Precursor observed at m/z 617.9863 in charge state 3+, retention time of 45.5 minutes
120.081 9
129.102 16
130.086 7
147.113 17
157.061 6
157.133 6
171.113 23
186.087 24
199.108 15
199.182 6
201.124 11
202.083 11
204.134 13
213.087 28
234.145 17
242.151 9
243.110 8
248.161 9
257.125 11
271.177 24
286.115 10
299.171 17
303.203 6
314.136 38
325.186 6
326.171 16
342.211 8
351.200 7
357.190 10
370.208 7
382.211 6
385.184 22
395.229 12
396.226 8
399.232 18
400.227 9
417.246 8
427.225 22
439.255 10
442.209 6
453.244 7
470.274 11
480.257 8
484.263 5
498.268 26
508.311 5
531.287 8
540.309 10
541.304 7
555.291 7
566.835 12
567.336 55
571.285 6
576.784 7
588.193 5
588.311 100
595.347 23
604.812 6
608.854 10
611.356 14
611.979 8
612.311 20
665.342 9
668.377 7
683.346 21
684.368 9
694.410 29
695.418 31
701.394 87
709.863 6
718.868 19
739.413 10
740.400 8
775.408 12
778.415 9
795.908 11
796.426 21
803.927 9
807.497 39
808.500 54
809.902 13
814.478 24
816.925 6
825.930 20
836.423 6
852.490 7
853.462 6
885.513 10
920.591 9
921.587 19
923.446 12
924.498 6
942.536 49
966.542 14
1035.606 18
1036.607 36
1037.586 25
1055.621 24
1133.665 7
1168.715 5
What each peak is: none
Candidates, best first: unknown
Precursor neutral mass: 1850.937 Da

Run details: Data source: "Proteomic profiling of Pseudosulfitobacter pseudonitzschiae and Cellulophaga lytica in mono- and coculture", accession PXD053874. Species listed for the study: Cellulophaga lytica and Pseudosulfitobacter pseudonitzschiae. Sample conditions: material: cells from agar colonies; medium: RMAR agar (1.2% agar). The protein sample was treated with trypsin for digestion. Instrument: Orbitrap Exploris 480; fragmentation: HCD.